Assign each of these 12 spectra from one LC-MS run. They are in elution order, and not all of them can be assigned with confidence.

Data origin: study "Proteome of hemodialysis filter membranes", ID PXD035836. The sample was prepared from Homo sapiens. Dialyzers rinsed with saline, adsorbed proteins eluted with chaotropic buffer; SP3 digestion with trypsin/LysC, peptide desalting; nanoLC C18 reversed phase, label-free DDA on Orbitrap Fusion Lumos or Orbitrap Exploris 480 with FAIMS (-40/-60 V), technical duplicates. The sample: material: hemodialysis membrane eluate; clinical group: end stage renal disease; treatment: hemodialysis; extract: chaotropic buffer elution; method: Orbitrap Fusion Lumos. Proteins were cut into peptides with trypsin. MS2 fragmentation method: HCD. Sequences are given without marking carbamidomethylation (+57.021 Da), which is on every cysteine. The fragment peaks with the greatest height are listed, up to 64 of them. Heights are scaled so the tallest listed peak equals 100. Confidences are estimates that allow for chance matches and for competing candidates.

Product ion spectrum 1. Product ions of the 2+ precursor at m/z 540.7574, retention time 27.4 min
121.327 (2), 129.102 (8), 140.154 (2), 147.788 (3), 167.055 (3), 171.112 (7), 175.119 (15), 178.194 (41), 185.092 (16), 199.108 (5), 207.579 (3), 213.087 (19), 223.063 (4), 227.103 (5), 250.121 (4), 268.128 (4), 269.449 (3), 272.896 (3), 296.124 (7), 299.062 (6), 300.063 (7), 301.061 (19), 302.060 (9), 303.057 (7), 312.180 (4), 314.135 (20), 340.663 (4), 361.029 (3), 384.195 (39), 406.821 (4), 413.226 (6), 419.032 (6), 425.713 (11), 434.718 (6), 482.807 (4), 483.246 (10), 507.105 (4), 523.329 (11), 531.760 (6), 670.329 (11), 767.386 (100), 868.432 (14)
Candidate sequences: {"DPTPEQTHR": "99%"}
Order not shown by the fragments: E5-Q6
Ion assignments:
171.112,internal-PT-CO
175.119,y1
185.092,a2
199.108,internal-PT
213.087,b2
227.103,internal-PE
296.124,b3-H2O
312.180,y2
314.135,b3
384.195,y6²⁺
413.226,y3
425.713,y7-H2O²⁺
434.718,y7²⁺
483.246,y8²⁺
531.760,parent-H2O²⁺
670.329,y5
767.386,y6
868.432,y7

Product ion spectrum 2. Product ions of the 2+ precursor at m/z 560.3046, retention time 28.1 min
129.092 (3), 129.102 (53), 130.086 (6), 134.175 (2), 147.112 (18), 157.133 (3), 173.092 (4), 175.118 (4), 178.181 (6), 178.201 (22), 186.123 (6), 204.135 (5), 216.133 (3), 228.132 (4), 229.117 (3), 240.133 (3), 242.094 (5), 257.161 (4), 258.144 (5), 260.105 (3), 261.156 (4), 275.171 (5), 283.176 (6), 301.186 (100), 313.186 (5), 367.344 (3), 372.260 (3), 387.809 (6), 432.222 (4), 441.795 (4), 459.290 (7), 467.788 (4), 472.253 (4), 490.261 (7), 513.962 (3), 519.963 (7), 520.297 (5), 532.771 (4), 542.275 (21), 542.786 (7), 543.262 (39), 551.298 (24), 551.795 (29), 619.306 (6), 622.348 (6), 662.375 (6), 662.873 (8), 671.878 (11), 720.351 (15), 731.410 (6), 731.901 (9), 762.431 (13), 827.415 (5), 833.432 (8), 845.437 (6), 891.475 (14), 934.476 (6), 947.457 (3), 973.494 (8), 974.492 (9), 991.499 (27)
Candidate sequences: {"KGTLTEGGTQK": "99%"}
Order not shown by the fragments: G7-T9
Ion assignments:
129.102,y1-H2O
130.086,y1-NH3
147.112,y1
186.123,b2
257.161,y2-H2O
258.144,y2-NH3
275.171,y2
472.253,y5-H2O
490.261,y5
551.298,parent-H2O²⁺
551.795,parent-NH3²⁺
619.306,y6
720.351,y7
827.415,b9-H2O
833.432,y8
845.437,b9
934.476,y9
973.494,b10
974.492,b10 13C
991.499,y10

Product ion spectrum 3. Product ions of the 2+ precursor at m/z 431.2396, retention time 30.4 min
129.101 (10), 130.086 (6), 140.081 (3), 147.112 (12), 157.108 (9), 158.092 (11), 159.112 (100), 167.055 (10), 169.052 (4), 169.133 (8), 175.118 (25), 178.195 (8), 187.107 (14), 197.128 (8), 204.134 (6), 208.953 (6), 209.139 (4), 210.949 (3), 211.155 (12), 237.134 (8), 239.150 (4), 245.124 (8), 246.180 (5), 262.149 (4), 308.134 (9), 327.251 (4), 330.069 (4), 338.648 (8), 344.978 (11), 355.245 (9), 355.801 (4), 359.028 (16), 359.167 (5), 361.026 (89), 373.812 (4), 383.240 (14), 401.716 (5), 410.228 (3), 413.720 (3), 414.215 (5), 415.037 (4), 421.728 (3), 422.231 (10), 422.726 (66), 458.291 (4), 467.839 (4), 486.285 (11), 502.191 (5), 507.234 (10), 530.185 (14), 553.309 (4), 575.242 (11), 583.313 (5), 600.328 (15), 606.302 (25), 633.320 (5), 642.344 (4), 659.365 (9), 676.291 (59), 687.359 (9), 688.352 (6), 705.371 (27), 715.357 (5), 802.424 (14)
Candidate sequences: {"RVVMNSR": "99%"}
Order not shown by the fragments: none
Ion assignments:
157.108,y1-H2O
158.092,y1-NH3
175.118,y1
239.150,b2-NH3
245.124,y2-NH3
262.149,y2
327.251,a3
355.245,b3
359.167,y3-NH3
422.231,parent-H2O²⁺
422.726,parent-NH3²⁺
458.291,a4
486.285,b4
507.234,y4
600.328,b5
606.302,y5
659.365,a6
687.359,b6
705.371,y6

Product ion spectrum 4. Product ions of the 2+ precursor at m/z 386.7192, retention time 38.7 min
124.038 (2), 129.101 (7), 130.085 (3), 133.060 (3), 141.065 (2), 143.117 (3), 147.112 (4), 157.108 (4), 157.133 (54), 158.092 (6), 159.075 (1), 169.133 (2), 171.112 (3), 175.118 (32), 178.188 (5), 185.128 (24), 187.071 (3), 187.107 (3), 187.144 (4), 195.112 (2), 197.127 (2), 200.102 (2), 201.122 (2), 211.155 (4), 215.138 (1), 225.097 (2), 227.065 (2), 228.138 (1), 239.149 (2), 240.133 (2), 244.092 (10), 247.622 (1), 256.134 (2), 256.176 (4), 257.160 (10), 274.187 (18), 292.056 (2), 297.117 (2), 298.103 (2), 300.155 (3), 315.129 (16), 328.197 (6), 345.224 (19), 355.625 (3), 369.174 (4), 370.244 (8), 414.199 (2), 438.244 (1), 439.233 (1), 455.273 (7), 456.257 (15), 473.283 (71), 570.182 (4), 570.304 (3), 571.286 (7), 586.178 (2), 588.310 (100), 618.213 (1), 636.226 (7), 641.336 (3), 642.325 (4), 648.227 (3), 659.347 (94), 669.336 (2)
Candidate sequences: {"LADQAVR": "99%"}
Order not shown by the fragments: none
Ion assignments:
143.117,internal-AV-CO
157.108,y1-H2O
157.133,a2
158.092,y1-NH3
159.075,internal-AD-CO
171.112,internal-AV
175.118,y1
185.128,b2
187.071,internal-AD
200.102,internal-QA
244.092,internal-DQ
256.176,y2-H2O
257.160,y2-NH3
274.187,y2
300.155,b3
315.129,internal-ADQ
328.197,y3-NH3
345.224,y3
414.199,internal-DQAV
455.273,y4-H2O
456.257,y4-NH3
473.283,y4
570.304,y5-H2O
571.286,y5-NH3
588.310,y5
641.336,y6-H2O
642.325,y6-NH3
659.347,y6

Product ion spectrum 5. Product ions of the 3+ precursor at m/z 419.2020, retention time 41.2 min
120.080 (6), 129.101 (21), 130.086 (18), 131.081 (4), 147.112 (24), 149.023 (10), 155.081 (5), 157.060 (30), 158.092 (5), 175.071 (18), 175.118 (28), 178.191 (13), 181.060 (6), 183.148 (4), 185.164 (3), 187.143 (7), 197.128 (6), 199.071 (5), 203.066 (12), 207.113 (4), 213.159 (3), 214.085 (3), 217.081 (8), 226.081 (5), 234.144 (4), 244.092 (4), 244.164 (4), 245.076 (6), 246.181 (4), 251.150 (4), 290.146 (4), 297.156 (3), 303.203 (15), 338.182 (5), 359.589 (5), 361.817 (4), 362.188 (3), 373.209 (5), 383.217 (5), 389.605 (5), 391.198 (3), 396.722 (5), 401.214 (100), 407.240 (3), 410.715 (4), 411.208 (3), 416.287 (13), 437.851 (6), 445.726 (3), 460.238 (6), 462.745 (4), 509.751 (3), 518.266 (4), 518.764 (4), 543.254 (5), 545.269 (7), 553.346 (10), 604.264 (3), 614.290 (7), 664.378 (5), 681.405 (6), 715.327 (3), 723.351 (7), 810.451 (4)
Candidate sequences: {"SDENEQHLGVK": "99%"}
Order not shown by the fragments: S1-D2
Ion assignments:
129.101,y1-H2O
130.086,y1-NH3
147.112,y1
175.071,a2
203.066,b2
246.181,y2
303.203,y3
396.722,y7-H2O²⁺
407.240,internal-HLGV
416.287,y4
462.745,y8²⁺
518.266,y9-H2O²⁺
518.764,y9-NH3²⁺
553.346,y5
664.378,y6-NH3
681.405,y6
810.451,y7

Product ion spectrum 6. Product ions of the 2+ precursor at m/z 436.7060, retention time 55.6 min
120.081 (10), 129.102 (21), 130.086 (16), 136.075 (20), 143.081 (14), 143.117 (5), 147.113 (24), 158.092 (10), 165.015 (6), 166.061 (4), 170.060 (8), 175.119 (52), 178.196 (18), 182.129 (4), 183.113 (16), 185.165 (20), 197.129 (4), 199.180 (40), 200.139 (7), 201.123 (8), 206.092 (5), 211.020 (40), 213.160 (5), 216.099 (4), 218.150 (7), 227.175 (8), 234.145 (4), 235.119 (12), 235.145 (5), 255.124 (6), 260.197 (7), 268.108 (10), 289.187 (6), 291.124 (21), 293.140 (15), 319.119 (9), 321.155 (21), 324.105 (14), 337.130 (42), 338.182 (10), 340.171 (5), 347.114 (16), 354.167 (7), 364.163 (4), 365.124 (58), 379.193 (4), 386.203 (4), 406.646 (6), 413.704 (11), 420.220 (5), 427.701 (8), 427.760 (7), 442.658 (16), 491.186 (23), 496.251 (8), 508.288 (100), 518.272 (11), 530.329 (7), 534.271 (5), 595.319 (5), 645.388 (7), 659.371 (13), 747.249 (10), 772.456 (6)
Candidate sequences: unassigned

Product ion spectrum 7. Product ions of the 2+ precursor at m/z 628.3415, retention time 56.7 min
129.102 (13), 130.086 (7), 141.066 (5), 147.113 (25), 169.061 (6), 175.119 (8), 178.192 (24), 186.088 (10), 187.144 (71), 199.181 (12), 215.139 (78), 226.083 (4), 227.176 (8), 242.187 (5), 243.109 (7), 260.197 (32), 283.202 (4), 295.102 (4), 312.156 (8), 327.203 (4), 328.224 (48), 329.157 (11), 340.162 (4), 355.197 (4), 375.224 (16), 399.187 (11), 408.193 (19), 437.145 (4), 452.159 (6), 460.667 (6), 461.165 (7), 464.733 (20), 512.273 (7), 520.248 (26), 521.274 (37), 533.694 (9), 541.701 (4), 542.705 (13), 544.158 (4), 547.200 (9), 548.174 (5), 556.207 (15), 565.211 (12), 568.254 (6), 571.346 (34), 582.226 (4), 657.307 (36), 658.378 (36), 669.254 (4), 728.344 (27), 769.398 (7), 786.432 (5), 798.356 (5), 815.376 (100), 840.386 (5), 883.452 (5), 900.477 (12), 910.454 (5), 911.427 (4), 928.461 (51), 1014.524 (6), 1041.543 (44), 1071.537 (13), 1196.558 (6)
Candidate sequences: {"TILISAHGNSSR": "99%"}
Order not shown by the fragments: T1-I2, G8-S11
Ion assignments:
175.119,y1
187.144,a2
199.181,internal-IL-CO
215.139,b2
227.176,internal-IL
328.224,b3
329.157,y6²⁺
399.187,y8-H2O²⁺
408.193,y8²⁺
464.733,y9²⁺
512.273,y10-H2O²⁺
520.248,y5
521.274,y10²⁺
657.307,y6
728.344,y7
798.356,y8-NH3
815.376,y8
910.454,y9-H2O
911.427,y9-NH3
928.461,y9
1041.543,y10

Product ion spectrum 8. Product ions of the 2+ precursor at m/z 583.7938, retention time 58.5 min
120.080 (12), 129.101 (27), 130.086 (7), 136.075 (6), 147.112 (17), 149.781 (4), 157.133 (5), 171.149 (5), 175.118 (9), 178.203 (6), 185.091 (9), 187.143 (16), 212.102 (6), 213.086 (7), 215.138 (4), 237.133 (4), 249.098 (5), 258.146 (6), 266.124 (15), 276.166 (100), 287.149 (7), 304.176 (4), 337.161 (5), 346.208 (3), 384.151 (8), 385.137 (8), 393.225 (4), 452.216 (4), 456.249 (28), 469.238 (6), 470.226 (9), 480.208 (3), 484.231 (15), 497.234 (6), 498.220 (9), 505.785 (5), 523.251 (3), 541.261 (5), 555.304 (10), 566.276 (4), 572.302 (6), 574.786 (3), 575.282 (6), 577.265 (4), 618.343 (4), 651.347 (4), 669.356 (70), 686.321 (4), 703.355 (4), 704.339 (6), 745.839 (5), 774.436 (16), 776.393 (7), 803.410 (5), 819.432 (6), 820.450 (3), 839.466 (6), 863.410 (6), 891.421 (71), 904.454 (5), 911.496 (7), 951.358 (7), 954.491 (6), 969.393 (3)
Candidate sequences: {"DPNGLPPEAQK picked at isotope +1": "85%", "FRETLEDTR": "10%"}
The fragments do not clearly separate these candidates.
Order not shown by the fragments: D1-P2, P7-E8
Ion assignments (top candidate):
129.101,y1-H2O
130.086,y1-NH3
147.112,y1
185.091,a2
213.086,b2
258.146,y2-NH3
346.208,y3
384.151,b4
469.238,a5
480.208,b5-NH3
497.234,b5
523.251,internal-PPEAQ
572.302,y5
574.786,parent-NH3²⁺
575.282,parent-NH3²⁺ 13C
577.265,b6-NH3
651.347,y6-H2O
669.356,y6
839.466,y8
891.421,b9

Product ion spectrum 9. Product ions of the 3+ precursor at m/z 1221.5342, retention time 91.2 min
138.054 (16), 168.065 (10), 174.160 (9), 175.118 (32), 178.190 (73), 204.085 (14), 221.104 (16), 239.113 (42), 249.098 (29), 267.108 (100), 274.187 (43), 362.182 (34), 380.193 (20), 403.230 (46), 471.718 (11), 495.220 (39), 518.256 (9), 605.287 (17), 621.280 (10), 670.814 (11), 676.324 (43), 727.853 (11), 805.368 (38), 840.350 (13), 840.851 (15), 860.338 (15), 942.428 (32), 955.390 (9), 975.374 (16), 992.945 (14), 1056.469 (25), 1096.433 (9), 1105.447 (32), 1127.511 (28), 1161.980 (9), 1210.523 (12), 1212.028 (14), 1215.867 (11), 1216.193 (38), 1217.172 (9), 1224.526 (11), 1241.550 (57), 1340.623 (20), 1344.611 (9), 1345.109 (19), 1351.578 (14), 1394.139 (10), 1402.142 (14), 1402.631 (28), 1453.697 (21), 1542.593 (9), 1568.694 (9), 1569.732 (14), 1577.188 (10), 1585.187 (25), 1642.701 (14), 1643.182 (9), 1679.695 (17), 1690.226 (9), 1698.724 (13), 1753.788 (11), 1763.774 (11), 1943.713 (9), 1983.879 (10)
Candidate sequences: {"HEIDSYDDRFQSADETGQDLVNANHEASDEVR": "99%"}
Order not shown by the fragments: H1-E2, S5-D7, R9-D14, E15-T16, G17-D19
Ion assignments:
175.118,y1
239.113,a2
249.098,b2-H2O
267.108,b2
274.187,y2
362.182,b3-H2O
380.193,b3
403.230,y3
471.718,y8²⁺
495.220,b4
518.256,y4
605.287,y5
621.280,y11²⁺
670.814,y12²⁺
676.324,y6
805.368,y7
840.350,b14²⁺
840.851,b14²⁺ 13C
860.338,b7
942.428,y8
955.390,b16²⁺
975.374,b8
1056.469,y9
1096.433,b19-H2O²⁺
1105.447,b19²⁺
1127.511,y10
1161.980,b20²⁺
1215.867,parent-NH3³⁺
1216.193,parent-NH3³⁺ 13C
1224.526,y11-NH3
1241.550,y11
1340.623,y12
1344.611,y24²⁺
1345.109,y24²⁺ 13C
1402.142,y25²⁺
1402.631,y25²⁺ 13C
1453.697,y13
1679.695,b14
1690.226,y30-NH3²⁺
1698.724,y30²⁺
1753.788,y16
1983.879,y18

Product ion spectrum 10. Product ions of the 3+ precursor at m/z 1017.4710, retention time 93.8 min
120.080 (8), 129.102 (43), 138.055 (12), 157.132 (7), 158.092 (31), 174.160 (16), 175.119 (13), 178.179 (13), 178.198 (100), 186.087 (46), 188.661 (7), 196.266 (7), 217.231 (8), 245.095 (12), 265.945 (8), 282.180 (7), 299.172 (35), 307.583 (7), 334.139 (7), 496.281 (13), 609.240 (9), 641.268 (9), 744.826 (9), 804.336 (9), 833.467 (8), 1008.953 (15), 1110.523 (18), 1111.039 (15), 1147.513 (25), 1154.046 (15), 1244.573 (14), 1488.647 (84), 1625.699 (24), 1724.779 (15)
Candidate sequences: {"NAINSPM(+15.99)SPALVDVHPEDTQLEENEER": "90%"}
Order not shown by the fragments: N1-A2, N4-M7, P9-D13, P16-D18, T19-E26
Ion assignments:
158.092,a2
175.119,y1
186.087,b2
245.095,internal-PM(+15.99)
282.180,internal-PAL
299.172,b3
744.826,y12²⁺
1110.523,y19²⁺
1147.513,y9
1154.046,y20²⁺
1488.647,y12
1625.699,y13
1724.779,y14

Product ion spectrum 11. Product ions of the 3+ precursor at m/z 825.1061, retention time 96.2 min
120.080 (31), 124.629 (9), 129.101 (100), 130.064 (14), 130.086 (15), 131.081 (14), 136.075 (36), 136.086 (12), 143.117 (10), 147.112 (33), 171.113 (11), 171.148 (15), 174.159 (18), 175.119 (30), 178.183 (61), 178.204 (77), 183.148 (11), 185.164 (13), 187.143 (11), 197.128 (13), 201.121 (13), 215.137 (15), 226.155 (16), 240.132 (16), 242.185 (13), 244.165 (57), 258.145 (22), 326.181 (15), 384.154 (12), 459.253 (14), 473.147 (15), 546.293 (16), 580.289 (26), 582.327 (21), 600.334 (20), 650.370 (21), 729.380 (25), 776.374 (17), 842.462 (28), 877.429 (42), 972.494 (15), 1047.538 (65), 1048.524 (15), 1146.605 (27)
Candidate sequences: {"KEQTIEIKEEVVGLTETSSQPK": "99%"}
Order not shown by the fragments: K1-E2, Q3-I5, K8-V11, G13-L14, E16-T17, S19-Q20
Ion assignments:
129.101,y1-H2O
130.086,y1-NH3
143.117,internal-GL-CO
147.112,y1
171.113,internal-GL
187.143,internal-TI-CO
197.128,internal-TI-H2O
215.137,internal-TI
226.155,y2-H2O
240.132,b2-H2O
242.185,internal-IK
244.165,y2
258.145,b2
459.253,y4
546.293,y5
582.327,b5-H2O
600.334,b5
729.380,b6
776.374,y7
842.462,b7
877.429,y8
972.494,y9-H2O
1047.538,y10
1146.605,y11

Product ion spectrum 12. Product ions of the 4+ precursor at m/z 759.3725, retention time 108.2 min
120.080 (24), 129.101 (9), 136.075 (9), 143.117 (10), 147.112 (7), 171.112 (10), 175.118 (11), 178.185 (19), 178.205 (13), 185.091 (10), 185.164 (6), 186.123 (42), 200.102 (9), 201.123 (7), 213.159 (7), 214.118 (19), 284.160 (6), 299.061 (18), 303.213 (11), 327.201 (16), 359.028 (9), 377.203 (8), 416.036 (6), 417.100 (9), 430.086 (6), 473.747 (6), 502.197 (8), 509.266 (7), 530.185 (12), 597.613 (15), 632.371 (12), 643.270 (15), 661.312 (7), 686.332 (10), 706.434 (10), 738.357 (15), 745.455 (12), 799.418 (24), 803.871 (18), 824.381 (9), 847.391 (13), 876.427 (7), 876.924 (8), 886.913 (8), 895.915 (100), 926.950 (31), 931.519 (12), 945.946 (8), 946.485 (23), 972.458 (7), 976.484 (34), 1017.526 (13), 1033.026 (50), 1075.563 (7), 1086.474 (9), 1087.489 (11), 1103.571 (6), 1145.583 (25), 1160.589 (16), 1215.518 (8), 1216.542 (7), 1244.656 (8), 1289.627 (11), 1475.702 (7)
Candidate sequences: {"KEELGELFAQVPSMGEEGGDADLSIEKR": "99%"}
Order not shown by the fragments: K1-E6, G15-E16, G19-D20, A21-D22, S24-E26
Ion assignments:
120.080,imm(F)
143.117,internal-LG-CO
171.112,internal-LG
175.118,y1
185.091,b3-H2O²⁺
200.102,internal-AQ
201.123,internal-LS
284.160,internal-VPS
303.213,y2
473.747,b8²⁺
502.197,internal-PSMGE
509.266,b9²⁺
597.613,y17³⁺
632.371,y5
686.332,b6
738.357,y14²⁺
745.455,y6
799.418,b7
803.871,y15²⁺
847.391,y16²⁺
886.913,y17-H2O²⁺
895.915,y17²⁺
931.519,y8
946.485,b8
1017.526,b9
1103.571,y10
1145.583,b10
1160.589,y11
1244.656,b11
1289.627,y12
1475.702,y14